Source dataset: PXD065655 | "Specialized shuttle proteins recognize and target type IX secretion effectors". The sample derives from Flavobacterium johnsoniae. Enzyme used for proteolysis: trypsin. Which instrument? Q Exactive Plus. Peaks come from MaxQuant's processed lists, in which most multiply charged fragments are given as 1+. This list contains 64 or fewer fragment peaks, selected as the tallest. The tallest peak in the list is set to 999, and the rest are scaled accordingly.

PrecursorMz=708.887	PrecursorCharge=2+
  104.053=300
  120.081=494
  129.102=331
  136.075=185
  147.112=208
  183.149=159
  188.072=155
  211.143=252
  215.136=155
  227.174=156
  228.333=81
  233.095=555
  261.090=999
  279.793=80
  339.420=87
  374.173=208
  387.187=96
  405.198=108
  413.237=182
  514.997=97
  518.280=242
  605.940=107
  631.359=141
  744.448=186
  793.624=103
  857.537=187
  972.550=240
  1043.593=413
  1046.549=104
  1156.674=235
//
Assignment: MELADILLLEEK - high
Modifications: none; Molecular formula: C63H109N13O21S; Calculated monoisotopic mass: 1415.7582 Da; Explained intensity: 70%; Precursor neutral mass: 1415.759 Da
Peak identities: 104.053 [M immonium], 129.102 [y1-18], 147.112 [y1], 227.174 [internal-IL], 233.095 [a2], 261.090 [b2], 374.173 [b3], 387.187 [y3-18], 405.198 [y3], 413.237 [internal-LADI], 518.280 [y4], 631.359 [y5], 744.448 [y6], 857.537 [y7], 972.550 [y8], 1043.593 [y9], 1156.674 [y10]